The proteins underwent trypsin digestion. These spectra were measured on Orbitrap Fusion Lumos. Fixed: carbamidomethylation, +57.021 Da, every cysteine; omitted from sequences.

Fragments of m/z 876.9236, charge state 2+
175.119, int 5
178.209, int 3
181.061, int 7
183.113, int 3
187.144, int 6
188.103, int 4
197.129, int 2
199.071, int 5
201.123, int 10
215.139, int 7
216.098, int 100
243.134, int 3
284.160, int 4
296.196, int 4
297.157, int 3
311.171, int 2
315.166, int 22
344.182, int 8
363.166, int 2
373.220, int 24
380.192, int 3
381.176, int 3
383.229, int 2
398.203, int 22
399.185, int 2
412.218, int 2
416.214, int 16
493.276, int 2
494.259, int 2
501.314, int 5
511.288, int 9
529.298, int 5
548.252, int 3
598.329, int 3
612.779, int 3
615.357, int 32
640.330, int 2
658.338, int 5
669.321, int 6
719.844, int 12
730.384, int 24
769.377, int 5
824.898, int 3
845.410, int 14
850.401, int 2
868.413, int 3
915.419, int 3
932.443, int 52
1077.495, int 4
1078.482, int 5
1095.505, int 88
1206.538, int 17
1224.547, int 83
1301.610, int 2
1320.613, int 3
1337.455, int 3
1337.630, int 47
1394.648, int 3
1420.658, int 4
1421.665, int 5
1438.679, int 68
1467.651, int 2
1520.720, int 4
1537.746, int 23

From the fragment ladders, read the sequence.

At charge 2+, a precursor m/z of 876.9236 gives a neutral mass of 1751.833 Da.

y ions: C-terminus first, starting mass water plus a proton (19.018):
y1 175.119: +156.101 = R
y3 373.220: +198.101 = a gap that fits P + T (order open)
y4 501.314: +128.094 = K
y5 615.357: +114.043 = N
y6 730.384: +115.027 = D
y7 845.410: +115.026 = D
y8 932.443: +87.033 = S
y9 1095.505: +163.062 = Y
y10 1224.547: +129.042 = E
y11 1337.630: +113.083 = L/I
y12 1438.679: +101.049 = T
y13 1537.746: +99.067 = V
Delta mass, final y ion to intact peptide (MH+): 215.09 = a gap that fits N + T, or Q + S (order open)

b series | from N-terminus | start H+ (1.007):
b2 216.098: +215.091 = a gap that fits N + T, or Q + S (order open)
b3 315.166: +99.068 = V
b4 416.214: +101.048 = T
b5 529.298: +113.084 = L/I
b6 658.338: +129.040 = E

What the steps support is {215.091}VTLEYSDDNK{198.101}R; they leave the rest open. L stands for leucine or isoleucine, which have the same mass.

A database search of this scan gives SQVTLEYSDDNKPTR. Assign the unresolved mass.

The gap of 215.091 is SQ, calculated 215.091.
The gap of 198.101 is PT, calculated 198.100.
Peptide mass: 1751.833 Da (calculated).

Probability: 99%
Labelled peaks:
216.098  b2+
1095.505  y9+
1224.547  y10+
1438.679  y12+
932.443  y8+
1337.630  y11+
615.357  y5+
373.220  y3+
730.384  y6+
1537.746  y13+
398.203  b4-H2O+
315.166  b3+
1206.538  y10-H2O+
416.214  b4+
845.410  y7+
719.844  y12++
201.123  int. VT
511.288  b5-H2O+
344.182  int. TLE
215.139  int. TL
669.321  y11++
187.144  int. TL-CO
199.071  b2-NH3+
529.298  b5+
175.119  y1+
658.338  b6+
769.377  y13++
1421.665  y12-NH3+
1078.482  y9-NH3+
501.314  y4+
1077.495  y9-H2O+
1420.658  y12-H2O+
188.103  a2+
1520.720  y13-NH3+
824.898  y14-NH3++
915.419  y8-NH3+
1320.613  y11-NH3+
612.779  y10++
598.329  y5-NH3+
868.413  precursor-NH3++
183.113  int. VT-H2O
297.157  b3-H2O+
548.252  y9++
243.134  int. LE
640.330  b6-H2O+
399.185  b4-NH3+
197.129  int. TL-H2O